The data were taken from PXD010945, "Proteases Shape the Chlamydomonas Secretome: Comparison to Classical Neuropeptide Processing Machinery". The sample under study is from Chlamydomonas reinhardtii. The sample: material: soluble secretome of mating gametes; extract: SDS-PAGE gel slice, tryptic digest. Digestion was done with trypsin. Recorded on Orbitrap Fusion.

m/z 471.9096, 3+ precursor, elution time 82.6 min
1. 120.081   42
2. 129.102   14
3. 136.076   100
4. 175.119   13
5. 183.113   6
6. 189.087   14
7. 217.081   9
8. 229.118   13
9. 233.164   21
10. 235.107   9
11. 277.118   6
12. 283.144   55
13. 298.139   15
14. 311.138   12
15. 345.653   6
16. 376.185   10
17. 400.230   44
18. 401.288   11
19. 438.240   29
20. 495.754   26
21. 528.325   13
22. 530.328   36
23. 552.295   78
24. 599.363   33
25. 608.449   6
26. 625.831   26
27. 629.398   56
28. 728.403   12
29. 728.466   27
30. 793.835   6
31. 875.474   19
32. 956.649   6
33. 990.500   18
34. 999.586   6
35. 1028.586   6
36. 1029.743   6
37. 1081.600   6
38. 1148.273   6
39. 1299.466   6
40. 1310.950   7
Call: YFLDFEAKPQR (prob. 0.99)
Modifications: none; Molecular formula: C67H96N16O18; Calculated monoisotopic mass: 1412.7089 Da; Mass error: -1.3 ppm; Taxon: Chlamydomonas reinhardtii; Stretches of unproven order: P9-Q10
Explained peaks:
1. 120.081   42 "Imm-F"
2. 129.102   14 "none"
3. 136.076   100 "Imm-Y"
4. 175.119   13 "y1"
5. 183.113   6 "none"
6. 189.087   14 "none"
7. 217.081   9 "none"
8. 229.118   13 "int. LD"
9. 233.164   21 "none"
10. 235.107   9 "none"
11. 277.118   6 "int. FE"
12. 283.144   55 "a2"
13. 298.139   15 "none"
14. 311.138   12 "b2"
15. 345.653   6 "none"
16. 376.185   10 "int. FLD"
17. 400.230   44 "y3"
18. 401.288   11 "none"
19. 438.240   29 "y7 2+"
20. 495.754   26 "y8 2+"
21. 528.325   13 "y4"
22. 530.328   36 "none"
23. 552.295   78 "y9 2+"
24. 599.363   33 "y5"
25. 608.449   6 "none"
26. 625.831   26 "y10 2+"
27. 629.398   56 "none"
28. 728.403   12 "y6"
29. 728.466   27 "none"
30. 793.835   6 "none"
31. 875.474   19 "y7"
32. 956.649   6 "none"
33. 990.500   18 "y8"
34. 999.586   6 "none"
35. 1028.586   6 "none"
36. 1029.743   6 "none"
37. 1081.600   6 "none"
38. 1148.273   6 "none"
39. 1299.466   6 "none"
40. 1310.950   7 "none"
Likely co-fragmented peptide: DTVVELLR [z=2] - 217.081 b2, 401.288 y3, 530.328 y4, 629.398 y5, 728.466 y6